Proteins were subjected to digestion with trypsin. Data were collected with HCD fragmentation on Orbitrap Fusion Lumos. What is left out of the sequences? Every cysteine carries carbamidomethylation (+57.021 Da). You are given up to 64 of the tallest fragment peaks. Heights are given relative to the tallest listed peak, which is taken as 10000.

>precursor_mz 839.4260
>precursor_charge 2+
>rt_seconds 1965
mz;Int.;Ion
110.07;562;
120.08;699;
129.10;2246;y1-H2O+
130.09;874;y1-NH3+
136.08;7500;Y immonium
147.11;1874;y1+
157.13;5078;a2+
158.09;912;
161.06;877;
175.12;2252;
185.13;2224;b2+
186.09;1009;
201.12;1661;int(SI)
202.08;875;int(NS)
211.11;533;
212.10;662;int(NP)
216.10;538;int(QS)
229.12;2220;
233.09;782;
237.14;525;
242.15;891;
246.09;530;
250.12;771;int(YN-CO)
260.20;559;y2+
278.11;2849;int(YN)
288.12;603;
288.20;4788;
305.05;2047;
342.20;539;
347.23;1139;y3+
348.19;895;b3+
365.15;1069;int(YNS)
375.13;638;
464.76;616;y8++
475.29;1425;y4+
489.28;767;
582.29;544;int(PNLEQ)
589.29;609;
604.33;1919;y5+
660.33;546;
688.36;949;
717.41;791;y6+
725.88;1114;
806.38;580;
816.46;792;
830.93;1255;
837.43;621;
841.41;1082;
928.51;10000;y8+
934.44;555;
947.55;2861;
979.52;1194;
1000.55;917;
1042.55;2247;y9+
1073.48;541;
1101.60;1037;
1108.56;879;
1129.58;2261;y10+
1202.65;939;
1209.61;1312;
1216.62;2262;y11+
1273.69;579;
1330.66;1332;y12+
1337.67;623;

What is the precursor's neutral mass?
Subtract 1.00728 from the m/z and multiply the result by 2: 1676.837 Da.

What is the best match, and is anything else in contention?
AIYNSSNPNLEQSIK (99%)
Likely interfering peptide: EVIQTEYKVEGDLR/2 at m/z 839.94, with y1+ 175.12, b2+ 229.12, y2+ 288.20, b3+ 342.20, y5+ 589.29, y6+ 688.36, y7+ 816.46, y8+ 979.52, y9+ 1108.56, y10+ 1209.61, y11+ 1337.67